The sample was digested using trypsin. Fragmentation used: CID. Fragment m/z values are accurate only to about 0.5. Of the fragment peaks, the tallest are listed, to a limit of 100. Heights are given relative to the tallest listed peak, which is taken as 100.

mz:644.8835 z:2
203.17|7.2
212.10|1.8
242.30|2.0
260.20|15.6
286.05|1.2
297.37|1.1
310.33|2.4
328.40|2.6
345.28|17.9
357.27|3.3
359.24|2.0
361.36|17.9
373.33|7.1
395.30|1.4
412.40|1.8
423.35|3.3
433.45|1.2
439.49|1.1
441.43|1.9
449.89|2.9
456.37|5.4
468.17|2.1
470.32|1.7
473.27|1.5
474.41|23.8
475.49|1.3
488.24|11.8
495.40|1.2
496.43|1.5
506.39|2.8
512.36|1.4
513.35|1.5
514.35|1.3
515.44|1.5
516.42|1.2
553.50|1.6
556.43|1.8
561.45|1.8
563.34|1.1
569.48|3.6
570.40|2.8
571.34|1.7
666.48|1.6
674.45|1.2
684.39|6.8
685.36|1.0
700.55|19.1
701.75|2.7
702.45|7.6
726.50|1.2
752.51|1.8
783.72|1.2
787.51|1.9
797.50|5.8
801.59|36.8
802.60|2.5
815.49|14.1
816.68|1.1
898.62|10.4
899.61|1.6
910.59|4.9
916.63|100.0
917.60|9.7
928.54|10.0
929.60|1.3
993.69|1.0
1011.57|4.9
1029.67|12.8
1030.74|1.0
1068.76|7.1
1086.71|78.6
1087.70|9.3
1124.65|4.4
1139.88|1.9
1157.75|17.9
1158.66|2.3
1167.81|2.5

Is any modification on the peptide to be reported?
No, none to report.

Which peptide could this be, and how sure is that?
MAGLDTLLLTIK - 99%

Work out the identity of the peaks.
916.63 -> y8 | 1086.71 -> y10 | 801.59 -> y7 | 474.41 -> y4 | 700.55 -> y6 | 345.28 -> a4 | 1157.75 -> y11 | 361.36 -> y3 | 260.20 -> b3 or y2 | 815.49 -> b8 | 1029.67 -> y9 | 488.24 -> b5 | 898.62 -> y8-H2O | 928.54 -> b9 | 917.60 -> y8 isotope | 1087.70 -> y10 isotope | 702.45 -> b7 | 203.17 -> b2 | 373.33 -> b4 | 1068.76 -> y10-H2O | 684.39 -> b7-H2O | 797.50 -> b8-H2O | 456.37 -> y4-H2O | 910.59 -> b9-H2O | 1011.57 -> b10-H2O | 1124.65 -> b11-H2O | 569.48 -> y5-H2O | 449.89 -> y8-H2O(2+) | 506.39 -> y9-H2O(2+) | 701.75 -> y6 isotope | 802.60 -> y7 isotope | 1158.66 -> y11 isotope | 475.49 -> y4 isotope | 929.60 -> b9 isotope | 816.68 -> b8 isotope | 1030.74 -> y9 isotope | 685.36 -> b7-H2O isotope

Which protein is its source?
Flagellar assembly protein FliH (B9G79_02460, A0A1Z3N4W5, Bdellovibrio bacteriovorus), residues 117 to 128.

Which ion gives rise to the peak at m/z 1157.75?
It is y11 at m/z 1157.75: the last 11 residues (AGLDTLLLTIK), charge 1+.

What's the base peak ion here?
The identity of the m/z 916.63 peak is y8: the last 8 residues (DTLLLTIK), charge 1+.

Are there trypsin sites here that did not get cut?
None present.